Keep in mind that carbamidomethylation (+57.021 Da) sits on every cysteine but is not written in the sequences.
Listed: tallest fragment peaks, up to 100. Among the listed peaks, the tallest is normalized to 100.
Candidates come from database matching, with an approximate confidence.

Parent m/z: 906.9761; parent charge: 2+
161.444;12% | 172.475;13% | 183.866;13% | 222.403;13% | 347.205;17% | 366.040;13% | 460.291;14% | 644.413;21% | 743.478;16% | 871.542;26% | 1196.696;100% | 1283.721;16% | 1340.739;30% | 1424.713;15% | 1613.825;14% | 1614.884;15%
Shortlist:
1. AQGDTGSPEVQVALLTAR: 99%
Share of listed intensity explained: 73% | Source protein: Small ribosomal subunit protein uS15 (rpsO, A0A0A5JEH3) | Residues: 18-35 | Measured neutral mass: 1811.938 Da
Interpreted peaks:
  347.205 y3
  460.291 y4
  644.413 y6
  743.478 y7
  871.542 y8
  1196.696 y11
  1283.721 y12
  1340.739 y13
  1613.825 y16

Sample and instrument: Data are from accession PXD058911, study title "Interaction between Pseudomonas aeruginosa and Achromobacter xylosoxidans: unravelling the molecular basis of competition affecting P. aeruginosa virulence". Organisms in this study: Pseudomonas aeruginosa and Achromobacter xylosoxidans. The enzyme used for digestion was trypsin. Tandem mass spectra were obtained on Q Exactive HF.